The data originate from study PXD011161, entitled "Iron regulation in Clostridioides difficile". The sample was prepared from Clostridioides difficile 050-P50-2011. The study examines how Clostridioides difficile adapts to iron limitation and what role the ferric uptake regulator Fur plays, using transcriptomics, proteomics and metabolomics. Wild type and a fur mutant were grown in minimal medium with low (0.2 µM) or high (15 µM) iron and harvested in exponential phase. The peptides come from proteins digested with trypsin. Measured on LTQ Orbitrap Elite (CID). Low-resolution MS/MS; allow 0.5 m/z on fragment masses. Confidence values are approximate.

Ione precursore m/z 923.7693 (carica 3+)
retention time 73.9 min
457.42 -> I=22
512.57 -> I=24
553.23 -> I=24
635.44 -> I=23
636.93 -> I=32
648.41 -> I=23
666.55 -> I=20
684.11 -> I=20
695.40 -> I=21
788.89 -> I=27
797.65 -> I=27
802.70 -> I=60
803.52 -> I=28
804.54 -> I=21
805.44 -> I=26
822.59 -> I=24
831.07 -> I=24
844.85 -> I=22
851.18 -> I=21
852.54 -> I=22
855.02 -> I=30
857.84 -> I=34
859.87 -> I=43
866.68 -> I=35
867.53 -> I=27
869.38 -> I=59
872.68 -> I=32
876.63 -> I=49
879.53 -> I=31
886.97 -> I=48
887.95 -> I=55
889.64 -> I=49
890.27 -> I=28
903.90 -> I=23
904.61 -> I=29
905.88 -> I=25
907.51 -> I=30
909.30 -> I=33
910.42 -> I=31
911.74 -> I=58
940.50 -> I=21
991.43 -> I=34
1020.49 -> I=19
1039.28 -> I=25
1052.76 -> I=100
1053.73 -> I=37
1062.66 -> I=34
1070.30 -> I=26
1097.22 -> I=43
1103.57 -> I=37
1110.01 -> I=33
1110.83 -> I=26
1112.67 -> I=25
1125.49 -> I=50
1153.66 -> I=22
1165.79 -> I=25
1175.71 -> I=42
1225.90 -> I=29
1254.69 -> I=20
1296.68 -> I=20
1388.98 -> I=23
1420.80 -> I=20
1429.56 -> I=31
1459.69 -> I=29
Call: AFDTLM(ox)SQNSYSNEIYQLDLVSSK
Confidence: 90%
PTMs: oxidation on M6
Monoisotopic mass: 2768.2851 Da
Cleavages seen: 6 of 23
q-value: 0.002
Neutral mass: 2768.286 Da
Order not shown by the fragments: A1-M6, S7-E14, Q17-L18, D19-L20, V21-K24
Annotated peaks: 648.41: y6 | 889.64: y8 | 1052.76: y9 | 1165.79: y10 | 695.40: b6 | 802.70: b14^2+ | 859.87: b15^2+ | 1175.71: b20^2+ | 1053.73: y9 isotope